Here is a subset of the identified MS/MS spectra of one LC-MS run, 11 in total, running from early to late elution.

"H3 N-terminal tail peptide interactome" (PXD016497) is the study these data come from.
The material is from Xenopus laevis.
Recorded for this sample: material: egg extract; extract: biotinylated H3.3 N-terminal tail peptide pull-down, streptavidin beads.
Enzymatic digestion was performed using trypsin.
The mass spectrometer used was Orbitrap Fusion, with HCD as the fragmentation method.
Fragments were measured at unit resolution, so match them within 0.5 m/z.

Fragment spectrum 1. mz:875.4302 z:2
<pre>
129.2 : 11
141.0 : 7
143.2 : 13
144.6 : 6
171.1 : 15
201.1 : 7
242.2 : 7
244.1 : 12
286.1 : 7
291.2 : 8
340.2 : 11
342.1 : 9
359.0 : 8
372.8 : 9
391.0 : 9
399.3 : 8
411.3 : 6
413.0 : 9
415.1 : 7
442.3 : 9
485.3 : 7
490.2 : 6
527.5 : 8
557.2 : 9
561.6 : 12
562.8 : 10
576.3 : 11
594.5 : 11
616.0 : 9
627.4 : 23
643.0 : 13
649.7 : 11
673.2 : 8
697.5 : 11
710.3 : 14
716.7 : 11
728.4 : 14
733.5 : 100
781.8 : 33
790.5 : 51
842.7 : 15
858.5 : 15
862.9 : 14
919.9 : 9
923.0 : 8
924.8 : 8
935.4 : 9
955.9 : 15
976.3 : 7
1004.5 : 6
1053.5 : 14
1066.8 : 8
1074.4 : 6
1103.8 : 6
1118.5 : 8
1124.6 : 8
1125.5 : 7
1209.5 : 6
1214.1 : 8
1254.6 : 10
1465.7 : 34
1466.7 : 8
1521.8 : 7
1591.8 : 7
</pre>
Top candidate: AVNPDEATNQYRFPK (confidence 99%)
Elemental formula: C77H116N22O25
Protein: TRPM8 channel-associated factor homolog (LOC108711268, A0A1L8GZZ1)
Stretches of unproven order: A1-V2, P4-D5, T8-Q10, Y11-F13, P14-K15
Interpreted peaks:
244.1,y(2)+
710.3,y(5)+
1053.5,y(8)+
527.5,y(8)++
1124.6,y(9)+
627.4,y(10)++
1465.7,y(12)+
733.5,y(12)++
790.5,y(13)++
171.1,b(2)+
129.2,y(1)-H2O+
935.4,y(7)-NH3+
781.8,y(13)-H2O++
143.2,a(2)+
1125.5,y(9)+ iso1
1466.7,y(12)+ iso1

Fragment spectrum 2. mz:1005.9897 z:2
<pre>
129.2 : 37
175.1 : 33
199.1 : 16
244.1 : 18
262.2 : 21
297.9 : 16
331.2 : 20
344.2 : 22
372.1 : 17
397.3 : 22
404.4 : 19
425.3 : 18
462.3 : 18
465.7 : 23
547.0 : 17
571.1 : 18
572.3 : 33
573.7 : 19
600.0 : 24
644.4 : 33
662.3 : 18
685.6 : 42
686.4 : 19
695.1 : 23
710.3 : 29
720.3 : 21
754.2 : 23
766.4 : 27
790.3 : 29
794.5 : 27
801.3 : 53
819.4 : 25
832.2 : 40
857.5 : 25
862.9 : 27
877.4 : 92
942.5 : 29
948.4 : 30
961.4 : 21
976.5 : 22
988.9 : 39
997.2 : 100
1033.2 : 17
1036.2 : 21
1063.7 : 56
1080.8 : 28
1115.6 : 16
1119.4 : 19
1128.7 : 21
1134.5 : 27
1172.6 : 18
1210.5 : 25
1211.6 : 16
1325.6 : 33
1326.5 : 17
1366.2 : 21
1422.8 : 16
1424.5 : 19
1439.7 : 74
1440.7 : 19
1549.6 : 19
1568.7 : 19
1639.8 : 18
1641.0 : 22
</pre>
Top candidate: KATAAENDFSVSQAELSSR (confidence 99%)
Elemental formula: C83H135N25O33
Stretches of unproven order: K1-A4, A14-E15
Interpreted peaks:
175.1,y(1)+
262.2,y(2)+
462.3,y(4)+
662.3,y(6)+
790.3,y(7)+
877.4,y(8)+
976.5,y(9)+
1063.7,y(10)+
1210.5,y(11)+
1325.6,y(12)+
1439.7,y(13)+
720.3,y(13)++
1568.7,y(14)+
1639.8,y(15)+
372.1,b(4)+
572.3,b(6)+
686.4,b(7)+
801.3,b(8)+
948.4,b(9)+
1134.5,b(11)+
1549.6,b(15)+
832.2,b(16)++
244.1,y(2)-H2O+
331.2,y(3)-H2O+
425.3,b(5)-H2O+
344.2,a(4)+
997.2,precursor-H2O++
1211.6,y(11)+ iso1
1326.5,y(12)+ iso1
1440.7,y(13)+ iso1
1641.0,y(15)+ iso1

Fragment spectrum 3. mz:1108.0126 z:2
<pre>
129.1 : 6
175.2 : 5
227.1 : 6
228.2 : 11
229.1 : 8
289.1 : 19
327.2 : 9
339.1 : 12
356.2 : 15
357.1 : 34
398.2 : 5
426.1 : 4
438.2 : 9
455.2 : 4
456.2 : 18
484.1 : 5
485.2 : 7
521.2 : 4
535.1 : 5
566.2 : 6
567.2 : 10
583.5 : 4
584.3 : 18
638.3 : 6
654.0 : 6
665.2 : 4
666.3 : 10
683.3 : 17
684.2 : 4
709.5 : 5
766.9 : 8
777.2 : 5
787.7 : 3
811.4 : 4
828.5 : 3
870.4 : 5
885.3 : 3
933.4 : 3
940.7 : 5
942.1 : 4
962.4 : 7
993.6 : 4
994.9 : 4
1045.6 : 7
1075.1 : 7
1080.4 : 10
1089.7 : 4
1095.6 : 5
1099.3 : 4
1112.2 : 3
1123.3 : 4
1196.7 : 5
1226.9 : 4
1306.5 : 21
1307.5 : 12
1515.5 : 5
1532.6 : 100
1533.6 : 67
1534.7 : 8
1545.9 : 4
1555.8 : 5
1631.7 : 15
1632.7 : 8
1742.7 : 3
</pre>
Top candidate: VEQVQVPEPESSELEMDNR (confidence 99%)
Elemental formula: C91H147N25O37S
Stretches of unproven order: V1-E2, P7-E8, P9-E10, S12-E13, L14-E15, M16-D17
Interpreted peaks:
175.2,y(1)+
289.1,y(2)+
535.1,y(4)+
777.2,y(6)+
993.6,y(8)+
1080.4,y(9)+
1306.5,y(11)+
654.0,y(11)++
1532.6,y(13)+
766.9,y(13)++
1631.7,y(14)+
229.1,b(2)+
357.1,b(3)+
456.2,b(4)+
584.3,b(5)+
683.3,b(6)+
1515.5,y(13)-NH3+
1742.7,y(15)-NH3+
339.1,b(3)-H2O+
438.2,b(4)-H2O+
566.2,b(5)-H2O+
567.2,b(5)-NH3+
665.2,b(6)-H2O+
666.3,b(6)-NH3+
684.2,b(6)+ iso1
1307.5,y(11)+ iso1
1533.6,y(13)+ iso1
1632.7,y(14)+ iso1

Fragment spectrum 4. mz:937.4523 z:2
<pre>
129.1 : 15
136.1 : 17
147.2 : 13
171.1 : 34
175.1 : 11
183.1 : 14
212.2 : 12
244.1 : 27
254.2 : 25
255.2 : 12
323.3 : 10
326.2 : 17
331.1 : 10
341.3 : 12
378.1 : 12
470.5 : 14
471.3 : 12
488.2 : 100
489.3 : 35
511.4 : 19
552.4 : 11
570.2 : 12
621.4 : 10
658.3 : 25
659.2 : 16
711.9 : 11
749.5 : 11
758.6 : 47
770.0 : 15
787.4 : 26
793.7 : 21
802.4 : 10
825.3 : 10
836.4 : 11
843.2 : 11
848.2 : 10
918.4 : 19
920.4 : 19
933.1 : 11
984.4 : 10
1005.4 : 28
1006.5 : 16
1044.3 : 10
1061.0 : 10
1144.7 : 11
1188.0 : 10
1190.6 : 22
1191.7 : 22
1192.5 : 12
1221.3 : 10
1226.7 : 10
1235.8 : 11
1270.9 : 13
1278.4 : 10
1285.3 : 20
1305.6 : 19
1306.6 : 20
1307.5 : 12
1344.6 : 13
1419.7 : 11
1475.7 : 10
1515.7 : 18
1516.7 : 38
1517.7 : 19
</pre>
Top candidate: GITSPIDGQSMEGIPSER (confidence 99%)
Elemental formula: C77H128N22O30S
Stretches of unproven order: G1-I2, T3-S4, P5-I6, G8-Q9, G13-I14, P15-E17
Interpreted peaks:
175.1,y(1)+
488.2,y(4)+
658.3,y(6)+
787.4,y(7)+
918.4,y(8)+
1005.4,y(9)+
1190.6,y(11)+
1305.6,y(12)+
1515.7,y(14)+
758.6,y(14)++
171.1,b(2)+
254.2,b(3)-H2O+
244.1,a(3)+
331.1,a(4)+
489.3,y(4)+ iso1
1006.5,y(9)+ iso1
1306.6,y(12)+ iso1

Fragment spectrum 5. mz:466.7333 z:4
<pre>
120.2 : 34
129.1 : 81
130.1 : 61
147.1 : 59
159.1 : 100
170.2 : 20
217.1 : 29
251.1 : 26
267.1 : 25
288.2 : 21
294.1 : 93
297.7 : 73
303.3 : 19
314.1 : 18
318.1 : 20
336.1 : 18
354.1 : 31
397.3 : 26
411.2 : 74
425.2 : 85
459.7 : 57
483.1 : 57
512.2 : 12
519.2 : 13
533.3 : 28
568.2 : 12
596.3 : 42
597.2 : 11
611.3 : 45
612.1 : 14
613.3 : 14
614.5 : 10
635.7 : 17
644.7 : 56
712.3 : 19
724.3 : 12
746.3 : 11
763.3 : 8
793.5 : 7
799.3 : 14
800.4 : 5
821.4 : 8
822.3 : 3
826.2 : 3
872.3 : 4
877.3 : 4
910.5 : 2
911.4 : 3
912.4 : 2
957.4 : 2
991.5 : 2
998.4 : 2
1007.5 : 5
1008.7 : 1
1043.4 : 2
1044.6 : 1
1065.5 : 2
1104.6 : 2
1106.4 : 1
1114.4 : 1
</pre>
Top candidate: SEHELKPPFSTWMFK (confidence 99%)
Elemental formula: C88H126N20O23S
Protein: TRPM8 channel-associated factor homolog (LOC108711268, A0A1L8GZZ1)
Stretches of unproven order: S1-E2
Interpreted peaks:
147.1,y(1)+
294.1,y(2)+
425.2,y(3)+
611.3,y(4)+
712.3,y(5)+
799.3,y(6)+
1043.4,y(8)+
217.1,b(2)+
354.1,b(3)+
483.1,b(4)+
596.3,b(5)+
724.3,b(6)+
821.4,b(7)+
411.2,b(7)++
459.7,b(8)++
1065.5,b(9)+
533.3,b(9)++
129.1,y(1)-H2O+
336.1,b(3)-H2O+
120.2,imm F
159.1,imm W
597.2,b(5)+ iso1
612.1,y(4)+ iso1
800.4,y(6)+ iso1
822.3,b(7)+ iso1
1044.6,y(8)+ iso1

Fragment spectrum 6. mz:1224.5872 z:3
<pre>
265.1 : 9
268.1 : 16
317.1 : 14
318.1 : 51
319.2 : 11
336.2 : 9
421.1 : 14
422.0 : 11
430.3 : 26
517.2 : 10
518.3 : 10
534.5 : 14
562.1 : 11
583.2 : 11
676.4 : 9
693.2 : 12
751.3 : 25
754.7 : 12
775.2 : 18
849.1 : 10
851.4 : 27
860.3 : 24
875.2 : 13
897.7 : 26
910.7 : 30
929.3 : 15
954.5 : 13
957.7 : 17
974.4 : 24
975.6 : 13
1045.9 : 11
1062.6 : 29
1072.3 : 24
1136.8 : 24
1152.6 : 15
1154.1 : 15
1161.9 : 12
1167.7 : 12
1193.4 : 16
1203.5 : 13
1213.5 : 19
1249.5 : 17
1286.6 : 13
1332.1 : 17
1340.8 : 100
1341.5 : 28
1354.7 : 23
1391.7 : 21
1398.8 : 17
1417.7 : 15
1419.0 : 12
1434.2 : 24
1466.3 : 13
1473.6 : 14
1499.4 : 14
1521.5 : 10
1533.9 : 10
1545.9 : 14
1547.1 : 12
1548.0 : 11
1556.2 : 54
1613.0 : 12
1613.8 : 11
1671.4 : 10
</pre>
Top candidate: YTALLNQSTPYNYPVPVRDDGNMPDVPSHPADK (confidence 90%)
Elemental formula: C162H243N43O53S
Protein: NADH dehydrogenase [ubiquinone] 1 alpha subcomplex subunit 3 (ndufa3.S, A0A974CDT0)
Stretches of unproven order: Y1-T2, L4-N6, Q7-T9, P10-Y13, P14-N22, P24-V26, P27-H29, P30-K33
Interpreted peaks:
430.3,y(4)+
751.3,y(7)+
1062.6,y(10)+
1193.4,y(11)+
1072.3,y(20)++
1340.8,y(24)++
1136.8,y(31)+++
265.1,b(2)+
336.2,b(3)+
676.4,b(6)+
318.1,b(3)-H2O+
974.4,b(9)-H2O+ or y(18)++

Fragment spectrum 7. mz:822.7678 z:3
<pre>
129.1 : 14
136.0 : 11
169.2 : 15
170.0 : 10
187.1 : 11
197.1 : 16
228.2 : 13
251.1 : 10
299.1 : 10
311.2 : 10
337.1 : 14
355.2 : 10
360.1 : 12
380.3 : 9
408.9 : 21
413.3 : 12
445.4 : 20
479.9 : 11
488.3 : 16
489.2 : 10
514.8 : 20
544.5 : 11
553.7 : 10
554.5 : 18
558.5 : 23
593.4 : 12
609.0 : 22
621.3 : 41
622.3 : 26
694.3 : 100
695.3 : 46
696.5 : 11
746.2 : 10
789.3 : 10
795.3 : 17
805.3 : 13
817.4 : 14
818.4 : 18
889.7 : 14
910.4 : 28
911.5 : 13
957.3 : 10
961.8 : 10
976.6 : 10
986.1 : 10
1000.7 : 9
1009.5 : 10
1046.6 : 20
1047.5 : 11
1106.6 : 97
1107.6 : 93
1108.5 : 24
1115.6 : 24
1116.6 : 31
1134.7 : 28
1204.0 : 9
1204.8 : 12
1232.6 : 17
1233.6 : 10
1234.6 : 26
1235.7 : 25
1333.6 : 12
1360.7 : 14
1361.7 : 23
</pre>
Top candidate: RGPNPVPVASASVQPVTDPFAFGR (confidence 99%)
Elemental formula: C111H172N32O32
Stretches of unproven order: R1-P3, N4-V6, P7-V8, A9-S10, T17-D18, F20-R24
Interpreted peaks:
299.1,y(5)++
694.3,y(6)+
910.4,y(8)+
1009.5,y(9)+
1106.6,y(10)+
1234.6,y(11)+
1333.6,y(12)+
311.2,b(3)+
621.3,b(6)+
817.4,b(8)+
488.3,b(10)++
1046.6,b(11)+
1232.6,b(13)+
1360.7,b(14)+
197.1,b(2)-NH3+
558.5,b(12)-H2O++
129.1,a(1)+
695.3,y(6)+ iso1
911.5,y(8)+ iso1
1047.5,b(11)+ iso1
1233.6,b(13)+ iso1
1235.7,y(11)+ iso1

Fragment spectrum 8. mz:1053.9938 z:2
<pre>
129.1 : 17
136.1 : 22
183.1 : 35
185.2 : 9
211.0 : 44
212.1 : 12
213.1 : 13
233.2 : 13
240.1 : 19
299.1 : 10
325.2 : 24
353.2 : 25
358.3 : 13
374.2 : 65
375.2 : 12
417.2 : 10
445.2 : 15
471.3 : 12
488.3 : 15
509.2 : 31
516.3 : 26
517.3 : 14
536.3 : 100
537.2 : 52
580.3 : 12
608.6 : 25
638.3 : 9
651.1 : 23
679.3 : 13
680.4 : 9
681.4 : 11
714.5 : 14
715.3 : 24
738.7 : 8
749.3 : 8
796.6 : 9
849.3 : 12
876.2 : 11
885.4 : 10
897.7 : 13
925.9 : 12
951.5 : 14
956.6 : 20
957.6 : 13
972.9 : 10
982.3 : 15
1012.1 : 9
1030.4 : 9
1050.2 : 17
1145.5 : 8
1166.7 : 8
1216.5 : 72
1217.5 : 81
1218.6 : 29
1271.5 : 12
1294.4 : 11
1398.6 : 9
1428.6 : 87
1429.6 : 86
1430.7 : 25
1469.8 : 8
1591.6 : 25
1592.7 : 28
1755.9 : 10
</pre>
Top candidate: AAPLYYPDPYAAYDPTYR (confidence 99%)
Elemental formula: C101H135N21O29
Stretches of unproven order: A1-P3, P7-D8, P9-Y10, A12-D14, P15-R18
Interpreted peaks:
536.3,y(4)+
885.4,y(7)+
956.6,y(8)+
1216.5,y(10)+
1428.6,y(12)+
715.3,y(12)++
1591.6,y(13)+
240.1,b(3)+
353.2,b(4)+
516.3,b(5)+
679.3,b(6)+
325.2,a(4)+
488.3,a(5)+
136.1,imm Y
957.6,y(8)+ iso1
1429.6,y(12)+ iso1
1592.7,y(13)+ iso1

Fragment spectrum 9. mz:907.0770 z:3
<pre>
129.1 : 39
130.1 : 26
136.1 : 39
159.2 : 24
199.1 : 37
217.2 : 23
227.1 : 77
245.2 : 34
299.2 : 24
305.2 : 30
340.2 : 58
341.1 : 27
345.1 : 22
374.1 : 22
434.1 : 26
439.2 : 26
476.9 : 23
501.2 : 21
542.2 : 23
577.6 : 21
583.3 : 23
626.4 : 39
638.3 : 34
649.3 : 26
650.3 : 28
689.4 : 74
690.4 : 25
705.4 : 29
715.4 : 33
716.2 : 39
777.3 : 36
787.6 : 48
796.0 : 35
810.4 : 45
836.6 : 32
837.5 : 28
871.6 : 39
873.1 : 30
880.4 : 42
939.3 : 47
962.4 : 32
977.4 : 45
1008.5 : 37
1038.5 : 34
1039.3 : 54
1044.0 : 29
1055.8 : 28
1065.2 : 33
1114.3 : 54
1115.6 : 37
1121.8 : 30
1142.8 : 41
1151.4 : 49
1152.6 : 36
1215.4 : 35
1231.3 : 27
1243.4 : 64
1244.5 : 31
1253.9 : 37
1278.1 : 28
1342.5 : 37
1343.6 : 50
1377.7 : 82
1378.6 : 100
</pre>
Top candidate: APLASGEEEDDEVPELVENFDEASK (confidence 90%)
Elemental formula: C115H175N27O49
Stretches of unproven order: A1-E7, E8-D11, E12-V13, P14-E15, N19-D21, A23-K25
Interpreted peaks:
305.2,y(3)+
434.1,y(4)+
810.4,y(7)+
939.3,y(8)+
1038.5,y(9)+
1151.4,y(10)+
1377.7,y(12)+
689.4,y(12)++
626.4,b(7)+
1114.3,b(11)+
1342.5,b(13)+
129.1,y(1)-H2O+
1278.1,b(24)-H2O++
1243.4,b(12)+ or b(23)++
1152.6,y(10)+ iso1

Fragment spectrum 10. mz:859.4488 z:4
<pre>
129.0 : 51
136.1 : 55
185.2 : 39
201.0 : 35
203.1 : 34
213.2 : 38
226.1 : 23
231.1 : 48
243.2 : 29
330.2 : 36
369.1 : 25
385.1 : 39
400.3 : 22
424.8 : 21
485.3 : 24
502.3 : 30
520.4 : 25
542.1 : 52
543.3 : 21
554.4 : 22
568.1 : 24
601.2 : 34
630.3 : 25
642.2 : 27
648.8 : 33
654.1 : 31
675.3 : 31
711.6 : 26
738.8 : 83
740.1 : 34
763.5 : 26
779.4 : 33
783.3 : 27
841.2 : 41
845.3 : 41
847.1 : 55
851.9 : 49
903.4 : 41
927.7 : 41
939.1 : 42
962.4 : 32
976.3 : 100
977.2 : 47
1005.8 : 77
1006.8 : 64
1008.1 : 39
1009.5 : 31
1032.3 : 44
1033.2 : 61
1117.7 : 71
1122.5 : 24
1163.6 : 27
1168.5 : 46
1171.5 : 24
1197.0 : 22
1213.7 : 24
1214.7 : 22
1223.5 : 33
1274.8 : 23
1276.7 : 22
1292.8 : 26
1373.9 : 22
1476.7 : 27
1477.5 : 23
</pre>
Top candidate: MVVTAIGVNSQTGIIFTLLGAGENEEEKEKEK (confidence 90%)
Elemental formula: C149H248N38O52S
Stretches of unproven order: M1-V2, T4-A5, I6-Q11, G13-I14, F16-T17, G20-K32
Interpreted peaks:
1476.7,y(13)+
851.9,y(15)++
976.3,y(17)++
1032.3,y(18)++
1117.7,y(20)++
1168.5,y(21)++
779.4,y(21)+++
231.1,b(2)+
330.2,b(3)+
502.3,b(5)+
203.1,a(2)+
1477.5,y(13)+ iso1

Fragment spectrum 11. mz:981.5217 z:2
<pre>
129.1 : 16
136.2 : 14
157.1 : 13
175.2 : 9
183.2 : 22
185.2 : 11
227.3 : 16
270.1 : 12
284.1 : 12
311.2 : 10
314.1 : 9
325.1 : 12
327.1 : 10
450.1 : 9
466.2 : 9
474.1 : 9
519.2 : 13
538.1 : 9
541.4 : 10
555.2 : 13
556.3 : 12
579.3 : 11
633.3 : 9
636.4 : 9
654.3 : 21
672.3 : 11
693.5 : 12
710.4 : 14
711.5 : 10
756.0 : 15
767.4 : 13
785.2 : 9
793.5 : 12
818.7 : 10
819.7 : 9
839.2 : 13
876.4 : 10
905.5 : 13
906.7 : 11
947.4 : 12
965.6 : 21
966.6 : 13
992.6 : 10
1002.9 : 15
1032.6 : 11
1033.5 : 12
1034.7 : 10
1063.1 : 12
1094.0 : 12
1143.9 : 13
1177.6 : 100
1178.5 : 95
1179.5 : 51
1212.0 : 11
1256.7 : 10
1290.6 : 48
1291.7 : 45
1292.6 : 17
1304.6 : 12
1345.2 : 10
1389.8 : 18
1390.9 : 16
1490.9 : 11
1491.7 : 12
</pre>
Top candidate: AGIETTVIPDAAIFAVMSR (confidence 90%)
Elemental formula: C87H144N22O27S
Protein: Translation initiation factor eIF2B subunit beta (eif2b2.L, A0A1L8F992)
Stretches of unproven order: A1-G2, I3-T5, P9-D10, A11-I13, F14-S18
Interpreted peaks:
175.2,y(1)+
710.4,y(6)+
965.6,y(9)+
1177.6,y(11)+
1290.6,y(12)+
1389.8,y(13)+
1490.9,y(14)+
129.1,b(2)+
672.3,b(7)+
157.1,y(1)-H2O+
555.2,b(6)-H2O+
767.4,b(8)-H2O+
966.6,y(9)+ iso1
1291.7,y(12)+ iso1
1390.9,y(13)+ iso1
1491.7,y(14)+ iso1